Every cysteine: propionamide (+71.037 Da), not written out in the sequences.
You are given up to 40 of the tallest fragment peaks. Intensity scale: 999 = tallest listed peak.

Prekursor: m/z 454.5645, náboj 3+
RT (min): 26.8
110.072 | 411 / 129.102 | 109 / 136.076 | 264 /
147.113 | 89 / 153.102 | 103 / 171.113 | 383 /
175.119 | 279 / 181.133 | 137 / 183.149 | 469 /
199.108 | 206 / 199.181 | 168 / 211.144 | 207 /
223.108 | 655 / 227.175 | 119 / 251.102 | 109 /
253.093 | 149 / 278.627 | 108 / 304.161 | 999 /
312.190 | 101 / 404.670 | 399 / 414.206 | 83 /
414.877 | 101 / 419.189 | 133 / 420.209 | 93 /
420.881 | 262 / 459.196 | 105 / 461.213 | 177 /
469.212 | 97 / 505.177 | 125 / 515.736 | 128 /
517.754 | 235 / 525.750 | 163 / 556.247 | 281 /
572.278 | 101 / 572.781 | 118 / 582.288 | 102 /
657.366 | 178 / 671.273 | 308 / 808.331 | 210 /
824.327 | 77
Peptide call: no peptide assigned
Measured neutral mass: 1360.672 Da

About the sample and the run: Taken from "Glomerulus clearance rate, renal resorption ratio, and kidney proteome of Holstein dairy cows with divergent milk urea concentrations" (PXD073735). Sampled organism(s): Bos taurus. Recorded for this sample: strain: German Holstein; material: kidney cortex and medulla; medium: total mixed ration, 15% crude protein. The peptides come from proteins digested with trypsin. The experiment used Q Exactive HF as its mass spectrometer.